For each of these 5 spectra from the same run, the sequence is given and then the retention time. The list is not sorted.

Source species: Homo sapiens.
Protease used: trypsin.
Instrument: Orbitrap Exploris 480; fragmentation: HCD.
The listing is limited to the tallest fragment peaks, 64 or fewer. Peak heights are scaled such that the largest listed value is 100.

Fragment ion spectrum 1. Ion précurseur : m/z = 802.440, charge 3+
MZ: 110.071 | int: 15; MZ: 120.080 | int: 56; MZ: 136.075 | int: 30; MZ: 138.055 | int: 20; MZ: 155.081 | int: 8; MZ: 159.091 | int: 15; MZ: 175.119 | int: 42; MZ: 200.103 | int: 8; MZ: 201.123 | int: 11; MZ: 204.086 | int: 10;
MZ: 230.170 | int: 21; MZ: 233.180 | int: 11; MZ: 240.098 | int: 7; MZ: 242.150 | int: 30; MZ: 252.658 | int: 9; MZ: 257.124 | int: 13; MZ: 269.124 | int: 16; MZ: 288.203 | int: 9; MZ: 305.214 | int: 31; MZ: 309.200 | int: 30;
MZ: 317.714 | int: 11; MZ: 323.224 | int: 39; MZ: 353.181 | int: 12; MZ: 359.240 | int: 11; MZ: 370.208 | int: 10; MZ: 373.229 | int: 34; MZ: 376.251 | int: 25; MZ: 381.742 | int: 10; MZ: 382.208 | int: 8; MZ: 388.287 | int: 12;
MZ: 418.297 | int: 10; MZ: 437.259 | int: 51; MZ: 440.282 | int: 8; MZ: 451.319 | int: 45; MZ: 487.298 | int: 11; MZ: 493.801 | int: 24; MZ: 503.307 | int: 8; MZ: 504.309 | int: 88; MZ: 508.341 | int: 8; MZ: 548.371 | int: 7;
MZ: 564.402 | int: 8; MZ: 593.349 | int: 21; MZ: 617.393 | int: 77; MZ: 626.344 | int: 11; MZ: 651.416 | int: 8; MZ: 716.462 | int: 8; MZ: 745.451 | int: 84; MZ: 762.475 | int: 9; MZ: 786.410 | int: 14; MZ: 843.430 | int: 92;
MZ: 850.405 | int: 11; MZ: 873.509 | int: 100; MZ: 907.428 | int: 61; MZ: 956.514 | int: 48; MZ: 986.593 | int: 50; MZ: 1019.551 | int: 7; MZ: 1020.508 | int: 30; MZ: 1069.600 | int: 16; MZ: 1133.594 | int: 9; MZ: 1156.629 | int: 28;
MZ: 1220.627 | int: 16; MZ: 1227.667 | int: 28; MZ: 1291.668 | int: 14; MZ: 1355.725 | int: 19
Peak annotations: {"y1": 175.119, "y2": 288.203, "y3": 359.240, "y4": 487.298, "y7": 850.405, "y8": 907.428, "y9": 1020.508, "y10": 1133.594, "y11": 1220.627, "y12": 1291.668, "b1": 376.251, "b2": 504.309, "b3": 617.393, "b4": 745.451, "b5": 873.509, "b6": 986.593, "y7-CH4SO": 786.410, "y8-CH4SO": 843.430, "y9-CH4SO": 956.514, "y10-CH4SO": 1069.600, "y11-CH4SO": 1156.629, "y12-CH4SO": 1227.667, "y13-CH4SO": 1355.725, "int QA": 200.103, "int SL": 201.123, "int QL": 242.150, "int QQ": 257.124, "int QLQ": 370.208, "tag ion": 305.214}
Top hit: [TMTpro]-AQLQQIQASLLGSM[Oxidation]EQALR
Certainty: almost certain, 99%
RT: 95.4 min

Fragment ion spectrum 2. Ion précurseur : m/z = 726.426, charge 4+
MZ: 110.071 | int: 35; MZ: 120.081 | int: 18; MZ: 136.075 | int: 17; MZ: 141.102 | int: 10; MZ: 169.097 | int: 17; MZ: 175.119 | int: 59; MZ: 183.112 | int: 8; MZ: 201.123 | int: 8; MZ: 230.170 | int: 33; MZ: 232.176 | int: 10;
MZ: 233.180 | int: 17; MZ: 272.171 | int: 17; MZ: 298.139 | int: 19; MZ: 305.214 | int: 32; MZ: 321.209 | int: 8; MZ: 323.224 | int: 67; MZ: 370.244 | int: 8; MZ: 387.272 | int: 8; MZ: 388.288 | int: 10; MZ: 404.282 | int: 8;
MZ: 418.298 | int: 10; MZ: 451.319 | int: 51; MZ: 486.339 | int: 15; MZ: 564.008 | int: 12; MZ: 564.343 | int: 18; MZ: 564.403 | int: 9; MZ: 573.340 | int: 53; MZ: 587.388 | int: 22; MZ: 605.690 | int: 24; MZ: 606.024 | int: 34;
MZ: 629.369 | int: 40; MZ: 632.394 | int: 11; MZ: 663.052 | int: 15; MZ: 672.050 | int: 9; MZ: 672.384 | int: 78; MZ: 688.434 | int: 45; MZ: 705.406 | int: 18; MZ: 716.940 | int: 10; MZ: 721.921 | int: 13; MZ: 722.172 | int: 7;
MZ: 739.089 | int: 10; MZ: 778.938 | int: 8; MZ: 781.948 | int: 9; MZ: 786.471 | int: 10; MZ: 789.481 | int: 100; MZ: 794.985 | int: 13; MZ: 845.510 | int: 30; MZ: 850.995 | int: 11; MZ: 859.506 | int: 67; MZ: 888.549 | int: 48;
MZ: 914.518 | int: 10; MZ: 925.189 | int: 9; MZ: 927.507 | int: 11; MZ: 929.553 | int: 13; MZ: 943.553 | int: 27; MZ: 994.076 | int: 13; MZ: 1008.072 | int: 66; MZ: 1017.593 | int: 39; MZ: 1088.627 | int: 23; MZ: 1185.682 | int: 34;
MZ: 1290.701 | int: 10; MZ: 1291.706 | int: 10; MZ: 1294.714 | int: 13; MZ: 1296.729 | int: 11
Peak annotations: {"y1": 175.119, "y3": 387.272, "y4": 486.339, "y5": 587.388, "y6": 688.434, "y7": 789.481, "y8": 888.549, "y9": 1017.593, "y10": 1088.627, "y11": 1185.682, "b7^2": 716.940, "b9^2": 794.985, "b10^2": 859.506, "b10^3": 573.340, "b11^3": 605.690, "b12^2": 943.553, "b12^3": 629.369, "b13^2": 1008.072, "b13^3": 672.384, "b14^3": 705.406, "b15^3": 739.089, "y3-NH3": 370.244, "b9-NH3^2": 786.471, "b10-NH3^2": 850.995, "prec-H2O^4": 721.921, "prec-NH3^4": 722.172, "int PA-CO": 141.102, "int PA": 169.097, "int VT-H2O": 183.112, "int VT": 201.123, "int EPA": 298.139, "tag ion": 305.214, "b11^3 13C": 606.024}
Top hit: [TMTpro]-ELK[TMTpro]REPAVGEPAEVTTTVLVR
Certainty: almost certain, 99%
RT: 71.3 min

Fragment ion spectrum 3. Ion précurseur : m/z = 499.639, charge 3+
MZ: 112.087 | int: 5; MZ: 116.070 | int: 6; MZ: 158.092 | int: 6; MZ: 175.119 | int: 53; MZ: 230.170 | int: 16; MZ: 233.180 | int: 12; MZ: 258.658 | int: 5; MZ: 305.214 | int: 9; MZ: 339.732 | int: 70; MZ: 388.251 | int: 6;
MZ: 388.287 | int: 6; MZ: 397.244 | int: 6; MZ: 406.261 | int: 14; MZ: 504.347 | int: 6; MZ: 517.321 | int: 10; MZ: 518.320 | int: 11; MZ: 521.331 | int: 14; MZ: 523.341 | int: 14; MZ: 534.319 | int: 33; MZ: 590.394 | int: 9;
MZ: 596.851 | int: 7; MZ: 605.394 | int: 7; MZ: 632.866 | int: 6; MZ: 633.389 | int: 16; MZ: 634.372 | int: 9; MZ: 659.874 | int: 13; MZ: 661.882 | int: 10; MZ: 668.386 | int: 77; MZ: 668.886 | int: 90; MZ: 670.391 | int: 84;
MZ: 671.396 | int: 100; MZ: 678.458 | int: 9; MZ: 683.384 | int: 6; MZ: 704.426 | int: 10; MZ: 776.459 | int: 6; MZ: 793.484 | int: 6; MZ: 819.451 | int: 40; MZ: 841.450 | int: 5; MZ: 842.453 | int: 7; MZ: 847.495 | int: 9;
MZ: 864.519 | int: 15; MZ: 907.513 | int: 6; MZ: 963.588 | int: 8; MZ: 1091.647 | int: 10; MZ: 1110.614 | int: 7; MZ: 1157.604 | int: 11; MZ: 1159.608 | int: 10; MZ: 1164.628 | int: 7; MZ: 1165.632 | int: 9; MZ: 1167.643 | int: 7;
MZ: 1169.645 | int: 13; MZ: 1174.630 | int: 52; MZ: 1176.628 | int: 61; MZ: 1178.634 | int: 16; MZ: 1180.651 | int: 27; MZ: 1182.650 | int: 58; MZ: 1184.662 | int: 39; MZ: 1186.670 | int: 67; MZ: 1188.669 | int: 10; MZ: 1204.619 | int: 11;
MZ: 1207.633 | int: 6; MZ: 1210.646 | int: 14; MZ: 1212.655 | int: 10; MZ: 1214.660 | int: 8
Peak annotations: {"y1": 175.119, "y3": 678.458, "y3^2": 339.732, "y4": 793.484, "y4^2": 397.244, "y5": 864.519, "y6": 963.588, "y7": 1091.647, "b1": 406.261, "b2": 534.319, "b3": 633.389, "b4": 704.426, "b5": 819.451, "y1-NH3": 158.092, "y2-NH3": 590.394, "y4-NH3": 776.459, "y5-NH3": 847.495, "a3": 605.394, "Imm-R-NH3": 112.087, "tag ion": 305.214}
Top hit: [TMTpro]-TQVADAK[TMTpro]R
Certainty: almost certain, 99%
RT: 30.4 min

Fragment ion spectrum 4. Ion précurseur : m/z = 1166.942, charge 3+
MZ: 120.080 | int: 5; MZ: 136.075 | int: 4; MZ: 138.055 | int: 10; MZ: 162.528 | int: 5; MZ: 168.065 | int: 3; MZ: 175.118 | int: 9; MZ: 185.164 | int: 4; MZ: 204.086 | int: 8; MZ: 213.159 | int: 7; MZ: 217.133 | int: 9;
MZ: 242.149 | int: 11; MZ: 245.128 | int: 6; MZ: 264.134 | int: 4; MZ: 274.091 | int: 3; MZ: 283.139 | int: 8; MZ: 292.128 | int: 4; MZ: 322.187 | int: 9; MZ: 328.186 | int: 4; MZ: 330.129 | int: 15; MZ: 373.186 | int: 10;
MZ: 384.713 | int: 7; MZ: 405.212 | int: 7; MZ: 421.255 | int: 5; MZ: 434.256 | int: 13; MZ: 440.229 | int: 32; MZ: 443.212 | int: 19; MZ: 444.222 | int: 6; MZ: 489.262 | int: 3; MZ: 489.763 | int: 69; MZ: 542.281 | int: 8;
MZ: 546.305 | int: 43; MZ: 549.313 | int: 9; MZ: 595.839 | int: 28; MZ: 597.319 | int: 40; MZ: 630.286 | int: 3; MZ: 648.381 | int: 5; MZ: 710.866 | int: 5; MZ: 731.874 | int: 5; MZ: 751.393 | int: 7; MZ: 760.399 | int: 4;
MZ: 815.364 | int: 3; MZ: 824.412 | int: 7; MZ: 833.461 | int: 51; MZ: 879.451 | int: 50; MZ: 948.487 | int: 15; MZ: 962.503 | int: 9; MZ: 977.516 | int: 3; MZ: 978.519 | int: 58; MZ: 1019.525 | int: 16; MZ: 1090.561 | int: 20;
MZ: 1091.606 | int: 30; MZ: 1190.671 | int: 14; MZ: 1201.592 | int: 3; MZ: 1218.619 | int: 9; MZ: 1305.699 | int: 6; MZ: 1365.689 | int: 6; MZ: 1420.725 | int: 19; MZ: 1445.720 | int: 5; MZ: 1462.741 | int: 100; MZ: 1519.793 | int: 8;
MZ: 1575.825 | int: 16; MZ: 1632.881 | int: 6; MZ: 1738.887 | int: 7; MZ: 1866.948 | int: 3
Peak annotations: {"y1": 175.118, "y2": 322.187, "y3": 421.255, "y4": 549.313, "y5": 648.381, "y7": 833.461, "y8": 948.487, "y9": 1019.525, "y10": 1090.561, "y11": 1218.619, "y12": 1365.689, "y13": 1462.741, "y13^2": 731.874, "y14": 1575.825, "y15": 1738.887, "y16": 1866.948, "b1": 434.256, "b2": 597.319, "b4": 751.393, "b5": 879.451, "b6": 978.519, "b7": 1091.606, "b8": 1190.671, "b9": 1305.699, "b10": 1420.725, "b11": 1519.793, "b12": 1632.881, "y11-NH3": 1201.592, "y13-NH3": 1445.720, "int VL-CO": 185.164, "int VL": 213.159, "int PF-CO": 217.133, "int LQ": 242.149, "int PF": 245.128, "int QY-CO": 264.134, "int PGQ": 283.139, "int QY": 292.128, "int LVD": 328.186, "int VDD": 330.129, "int PFQ": 373.186, "int LQY": 405.212, "int LVDD": 443.212, "int PFQA": 444.222, "int PFQAAD": 630.286, "Imm-F": 120.080, "Imm-Y": 136.075}
Top hit: [TMTpro]-EYPGQVLVDDVLQYLPFQAADGQVQVFR
Certainty: almost certain, 99%
RT: 106.8 min

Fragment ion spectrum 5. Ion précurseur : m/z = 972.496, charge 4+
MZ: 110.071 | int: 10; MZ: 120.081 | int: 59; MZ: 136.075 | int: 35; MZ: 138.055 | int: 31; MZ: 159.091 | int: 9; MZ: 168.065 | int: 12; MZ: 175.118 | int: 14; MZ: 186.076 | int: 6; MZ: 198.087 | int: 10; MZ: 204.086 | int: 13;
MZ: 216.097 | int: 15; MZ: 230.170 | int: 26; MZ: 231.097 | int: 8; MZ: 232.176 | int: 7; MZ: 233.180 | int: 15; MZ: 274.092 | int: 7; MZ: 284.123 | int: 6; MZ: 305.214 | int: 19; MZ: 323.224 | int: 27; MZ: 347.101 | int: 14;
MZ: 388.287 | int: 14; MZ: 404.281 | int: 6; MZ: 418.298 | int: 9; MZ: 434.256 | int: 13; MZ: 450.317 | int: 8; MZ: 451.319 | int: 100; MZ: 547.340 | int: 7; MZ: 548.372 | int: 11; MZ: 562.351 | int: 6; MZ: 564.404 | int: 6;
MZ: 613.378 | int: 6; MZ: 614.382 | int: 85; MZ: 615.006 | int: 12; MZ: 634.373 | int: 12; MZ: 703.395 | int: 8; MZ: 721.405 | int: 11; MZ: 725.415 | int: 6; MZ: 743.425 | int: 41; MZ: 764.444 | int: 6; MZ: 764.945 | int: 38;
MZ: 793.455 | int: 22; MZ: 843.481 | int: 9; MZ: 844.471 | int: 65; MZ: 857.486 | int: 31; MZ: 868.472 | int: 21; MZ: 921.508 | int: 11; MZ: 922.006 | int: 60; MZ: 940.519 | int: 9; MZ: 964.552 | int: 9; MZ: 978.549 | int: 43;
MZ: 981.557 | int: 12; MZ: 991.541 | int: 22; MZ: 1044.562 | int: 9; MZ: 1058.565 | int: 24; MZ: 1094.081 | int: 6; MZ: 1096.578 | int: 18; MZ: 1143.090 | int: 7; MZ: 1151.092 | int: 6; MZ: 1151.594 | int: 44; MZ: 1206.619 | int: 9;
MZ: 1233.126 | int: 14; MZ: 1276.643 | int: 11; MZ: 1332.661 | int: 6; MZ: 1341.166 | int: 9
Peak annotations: {"y1": 451.319, "y2": 614.382, "y3": 743.425, "y4": 844.471, "y5": 991.541, "b1": 434.256, "b2": 547.340, "b3": 634.373, "b4": 721.405, "b5": 868.472, "b6": 981.557, "b7": 1096.578, "b8^2": 764.945, "b9^2": 793.455, "b10^2": 857.486, "b11^2": 922.006, "b12^2": 978.549, "b13^2": 1058.565, "b14^2": 1094.081, "b15^2": 1151.594, "b16^2": 1233.126, "b17^2": 1276.643, "b18^2": 1341.166, "y3-H2O": 725.415, "b4-H2O": 703.395, "b15-NH3^2": 1143.090, "b18-NH3^2": 1332.661, "int NT-H2O": 198.087, "int NT": 216.097, "int TE": 231.097, "int C[Carbamidomethyl]AD": 347.101, "Imm-F": 120.081, "Imm-Y": 136.075, "tag ion": 305.214}
Top hit: [TMTpro]-ELSSFIDK[TMTpro]GQELC[Carbamidomethyl]ADYSENTFTEYK[TMTpro]
Certainty: almost certain, 99%
RT: 98.5 min